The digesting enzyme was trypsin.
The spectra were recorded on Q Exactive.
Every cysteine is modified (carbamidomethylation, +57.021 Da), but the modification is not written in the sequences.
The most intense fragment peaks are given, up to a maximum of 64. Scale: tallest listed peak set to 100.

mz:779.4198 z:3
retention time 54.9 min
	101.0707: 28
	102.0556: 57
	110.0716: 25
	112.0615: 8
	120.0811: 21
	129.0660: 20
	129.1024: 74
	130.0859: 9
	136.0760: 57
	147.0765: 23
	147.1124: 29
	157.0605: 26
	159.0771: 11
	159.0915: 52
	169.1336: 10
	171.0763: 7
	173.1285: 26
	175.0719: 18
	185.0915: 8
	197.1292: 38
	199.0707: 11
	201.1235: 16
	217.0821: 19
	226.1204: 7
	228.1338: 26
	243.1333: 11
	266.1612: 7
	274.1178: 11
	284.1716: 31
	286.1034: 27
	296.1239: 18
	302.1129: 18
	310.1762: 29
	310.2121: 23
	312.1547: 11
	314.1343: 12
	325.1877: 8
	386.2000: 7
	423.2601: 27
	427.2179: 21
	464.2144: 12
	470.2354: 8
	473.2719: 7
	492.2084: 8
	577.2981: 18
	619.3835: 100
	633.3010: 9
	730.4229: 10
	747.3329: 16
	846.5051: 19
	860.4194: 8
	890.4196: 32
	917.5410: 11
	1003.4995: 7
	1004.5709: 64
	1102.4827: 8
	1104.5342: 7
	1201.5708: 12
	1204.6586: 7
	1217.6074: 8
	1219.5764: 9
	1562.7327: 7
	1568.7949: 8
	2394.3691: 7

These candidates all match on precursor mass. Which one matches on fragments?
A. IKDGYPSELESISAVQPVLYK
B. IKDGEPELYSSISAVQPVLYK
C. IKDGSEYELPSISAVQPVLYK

The answer is A.

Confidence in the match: very high, 99%
Fragment annotation: 147.1124: y1 +K, 310.1762: y2 +Y, 423.2601: y3 +L, 619.3835: y5 +PV, 846.5051: y7 +VQ, 917.5410: y8 +A, 1004.5709: y9 +S, 577.2981: b5, 890.4196: b8 +PSE, 1003.4995: b9 +L, 1219.5764: b11 +ES, 129.1024: y1-H2O, 130.0859: y1-NH3, 147.0765: y2-NH3^2, 730.4229: y6-NH3, 1201.5708: b11-H2O, 296.1239: internal-PSE-H2O, 310.2121: internal-PVL, 314.1343: internal-PSE, 325.1877: internal-VQP, 386.2000: internal-SAVQ, 427.2179: internal-PSEL, 464.2144: internal-KDGY, 473.2719: internal-PVLY, 101.0707: imm(Q), 102.0556: imm(E), 136.0760: imm(Y)